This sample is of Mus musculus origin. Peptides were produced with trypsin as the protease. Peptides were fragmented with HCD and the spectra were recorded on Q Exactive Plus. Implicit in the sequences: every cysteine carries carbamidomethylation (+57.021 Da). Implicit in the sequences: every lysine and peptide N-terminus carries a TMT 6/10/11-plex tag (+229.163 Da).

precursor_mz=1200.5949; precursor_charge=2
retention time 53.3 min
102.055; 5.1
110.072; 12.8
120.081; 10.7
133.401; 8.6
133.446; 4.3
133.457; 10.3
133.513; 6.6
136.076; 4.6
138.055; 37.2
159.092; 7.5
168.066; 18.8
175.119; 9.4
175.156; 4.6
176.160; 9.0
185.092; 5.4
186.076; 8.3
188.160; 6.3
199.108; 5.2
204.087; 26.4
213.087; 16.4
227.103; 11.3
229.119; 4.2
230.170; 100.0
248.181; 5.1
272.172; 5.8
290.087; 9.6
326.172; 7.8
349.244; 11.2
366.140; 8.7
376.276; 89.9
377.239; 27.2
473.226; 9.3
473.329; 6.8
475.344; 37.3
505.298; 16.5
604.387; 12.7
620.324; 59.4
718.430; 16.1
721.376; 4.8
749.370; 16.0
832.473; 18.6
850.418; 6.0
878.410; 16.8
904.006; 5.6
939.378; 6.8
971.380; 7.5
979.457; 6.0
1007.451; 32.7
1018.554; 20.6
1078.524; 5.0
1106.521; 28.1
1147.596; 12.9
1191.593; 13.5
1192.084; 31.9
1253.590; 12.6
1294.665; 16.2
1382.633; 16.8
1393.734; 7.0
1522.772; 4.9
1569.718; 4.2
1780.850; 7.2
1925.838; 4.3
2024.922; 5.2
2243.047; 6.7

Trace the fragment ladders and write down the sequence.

The neutral mass of the precursor (m/z 1200.5949, 2+) is 2399.175 Da.

Take water plus a proton (19.018) as the start and read the y series from the C-terminus:
y1 376.276: +357.258 = K(+229.16)
y2 475.344: +99.068 = V
y3 604.387: +129.043 = E
y4 718.430: +114.043 = N
y5 832.473: +114.043 = N
y6 1018.554: +186.081 = W
y7 1147.596: +129.042 = E
y8 1294.665: +147.069 = F
y9 1393.734: +99.069 = V
y10 1522.772: +129.038 = E
y12 1780.850: +258.078 = a mass that would fit E + E
From the last y ion up to MH+: 619.33 = a gap that this step does not resolve

b ladder (N-terminus first), start = proton (1.007):
b1 377.239: +376.232 = F with the terminal +229.16
b2 505.298: +128.059 = Q
b3 620.324: +115.026 = D
b4 749.370: +129.046 = E
b5 878.410: +129.040 = E
b6 1007.451: +129.041 = E
b7 1106.521: +99.070 = V
b8 1253.590: +147.069 = F
b9 1382.633: +129.043 = E
b(n) 1925.838: +543.205 = a gap that this step does not resolve
b(n) 2024.922: +99.084 = V
Beyond the last b ion, up to the whole peptide (MH+, less water): 357.25 = K(+229.16)

Calculated mass 2399.169 Da; matched peptide FQDEEEVFEWNNEVK.

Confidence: 99%
Peak assignments:
102.055 → imm. E
120.081 → imm. F
159.092 → imm. W
229.119 → int(EV)
230.170 → tag ion
349.244 → a1
376.276 → y1
377.239 → b1
475.344 → y2
505.298 → b2
604.387 → y3
620.324 → b3
718.430 → y4
721.376 → a4
749.370 → b4
832.473 → y5
850.418 → a5
878.410 → b5
979.457 → a6
1007.451 → b6
1018.554 → y6
1078.524 → a7
1106.521 → b7
1147.596 → y7
1191.593 → prec-18^2
1192.084 → prec-17^2
1253.590 → b8
1294.665 → y8
1382.633 → b9
1393.734 → y9
1522.772 → y10
1780.850 → y12
1925.838 → b13
2024.922 → b14